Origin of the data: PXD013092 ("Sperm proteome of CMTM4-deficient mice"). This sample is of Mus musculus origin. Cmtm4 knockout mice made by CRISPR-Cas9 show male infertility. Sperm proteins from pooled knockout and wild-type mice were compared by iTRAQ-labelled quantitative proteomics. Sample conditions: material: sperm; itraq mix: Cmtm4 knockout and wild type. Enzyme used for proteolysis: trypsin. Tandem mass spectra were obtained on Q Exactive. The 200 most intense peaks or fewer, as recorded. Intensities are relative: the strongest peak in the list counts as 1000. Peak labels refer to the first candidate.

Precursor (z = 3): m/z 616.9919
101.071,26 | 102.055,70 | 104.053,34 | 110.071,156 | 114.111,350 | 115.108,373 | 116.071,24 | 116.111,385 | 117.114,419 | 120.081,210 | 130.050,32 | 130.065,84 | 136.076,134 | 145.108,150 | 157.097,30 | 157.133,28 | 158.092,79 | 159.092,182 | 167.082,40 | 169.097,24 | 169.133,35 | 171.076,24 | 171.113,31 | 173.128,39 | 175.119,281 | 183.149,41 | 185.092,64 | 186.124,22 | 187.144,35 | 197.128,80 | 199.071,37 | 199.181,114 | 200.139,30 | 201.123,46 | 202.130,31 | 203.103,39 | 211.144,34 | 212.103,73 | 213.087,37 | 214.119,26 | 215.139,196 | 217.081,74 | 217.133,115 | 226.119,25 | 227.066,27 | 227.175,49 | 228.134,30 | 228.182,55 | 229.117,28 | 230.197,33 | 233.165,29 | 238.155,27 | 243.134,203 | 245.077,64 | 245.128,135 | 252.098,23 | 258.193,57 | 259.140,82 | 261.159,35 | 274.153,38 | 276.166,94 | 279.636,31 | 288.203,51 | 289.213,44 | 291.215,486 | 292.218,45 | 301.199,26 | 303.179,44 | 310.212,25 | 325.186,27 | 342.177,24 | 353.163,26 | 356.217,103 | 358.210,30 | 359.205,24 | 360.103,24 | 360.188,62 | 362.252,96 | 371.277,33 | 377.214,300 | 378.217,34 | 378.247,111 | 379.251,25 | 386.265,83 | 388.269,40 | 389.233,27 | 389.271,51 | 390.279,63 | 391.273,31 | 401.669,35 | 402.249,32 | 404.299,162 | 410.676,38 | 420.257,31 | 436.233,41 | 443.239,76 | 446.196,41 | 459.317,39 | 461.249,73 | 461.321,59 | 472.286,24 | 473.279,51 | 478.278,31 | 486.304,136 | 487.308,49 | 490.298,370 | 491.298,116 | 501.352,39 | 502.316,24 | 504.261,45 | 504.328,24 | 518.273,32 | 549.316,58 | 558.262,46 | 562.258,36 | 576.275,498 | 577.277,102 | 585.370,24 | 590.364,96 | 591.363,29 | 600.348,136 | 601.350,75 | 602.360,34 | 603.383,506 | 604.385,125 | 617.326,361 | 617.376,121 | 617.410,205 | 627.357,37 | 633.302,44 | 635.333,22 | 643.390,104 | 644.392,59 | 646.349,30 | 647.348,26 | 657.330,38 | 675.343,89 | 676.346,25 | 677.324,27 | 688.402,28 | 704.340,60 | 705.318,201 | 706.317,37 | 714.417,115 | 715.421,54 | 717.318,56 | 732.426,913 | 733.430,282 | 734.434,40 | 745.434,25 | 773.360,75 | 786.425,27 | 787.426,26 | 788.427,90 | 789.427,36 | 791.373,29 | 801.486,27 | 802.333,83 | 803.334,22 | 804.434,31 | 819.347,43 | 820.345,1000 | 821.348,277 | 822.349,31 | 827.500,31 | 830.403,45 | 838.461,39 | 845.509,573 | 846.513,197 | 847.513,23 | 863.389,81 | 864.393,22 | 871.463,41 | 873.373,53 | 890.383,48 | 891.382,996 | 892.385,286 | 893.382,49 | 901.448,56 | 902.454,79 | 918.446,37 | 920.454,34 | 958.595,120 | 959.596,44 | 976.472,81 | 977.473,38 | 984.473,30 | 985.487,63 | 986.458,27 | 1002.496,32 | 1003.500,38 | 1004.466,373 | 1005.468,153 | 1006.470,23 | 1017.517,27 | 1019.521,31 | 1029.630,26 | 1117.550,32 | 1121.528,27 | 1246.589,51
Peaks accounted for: 820.345 [b7] | 891.382 [b8] | 732.426 [y6] | 845.509 [y7] | 603.383 [y5] | 576.275 [b5] | 117.114 [reporter] | 116.111 [reporter] | 1004.466 [b9] | 115.108 [reporter] | 490.298 [y4] | 114.111 [reporter] | 377.214 [y3] | 892.385 [b8 13C] | 733.430 [y6 13C] | 175.119 [y1] | 821.348 [b7 13C] | 243.134 [int. IE] | 705.318 [b6] | 846.513 [y7 13C] | 215.139 [int. LT] | 1005.468 [b9 13C] | 145.108 [tag ion] | 604.385 [y5 13C] | 958.595 [y8] | 491.298 [y4 13C] | 714.417 [y6-18] | 199.181 [int. LI-28] | 356.217 [int. LIE] | 577.277 [b5 13C] | 276.166 [y2] | 802.333 [b7-18] | 259.140 [y2-17] | 863.389 [a8] | 976.472 [a9] | 197.128 [int. LT-18] | 158.092 [y1-17] | 443.239 [b4-18] | 217.081 [int. TD] | 461.249 [b4] | 102.055 [imm E] | 245.077 [int. DE] | 185.092 [int. TT-18] | 360.188 [y3-17] | 715.421 [y6-18 13C] | 873.373 [b8-18] | 1246.589 [b11] | 227.175 [int. LI] | 893.382 [b8 13C2] | 558.262 [b5-18] | 959.596 [y8 13C] | 303.179 [b2] | 734.434 [y6 13C2] | 203.103 [int. TT] | 977.473 [a9 13C] | 706.317 [b6 13C] | 199.071 [int. TD-18] | 187.144 [int. LT-28] | 378.217 [y3 13C] | 1117.550 [b10] | 202.130 [b1] | 827.500 [y7-18] | 822.349 [b7 13C2] | 677.324 [a6] | 986.458 [b9-18] | 227.066 [int. DE-18] | 1029.630 [y9] | 472.286 [y4-18] | 359.205 [y3-18] | 360.103 [int. DED] | 585.370 [y5-18] | 1006.470 [b9 13C2] | 847.513 [y7 13C2] | 864.393 [a8 13C] | 803.334 [b7-18 13C]
Proposed sequence: [+144.1021]-GTGTDEDALIEILTTR
Assignment confidence: very strong, 99%
Alternative assignments: none in contention
Modified residues: an iTRAQ 4-plex tag on the N-terminus
Formula: C75[13C]3H133N20[15N]O30
Calculated monoisotopic mass: 1847.9598 Da
Matched intensity: 63%
Cleavages seen: 14 of 15
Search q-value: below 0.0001
Observed mass: 1847.954 Da
Order taken from the database: G3-T4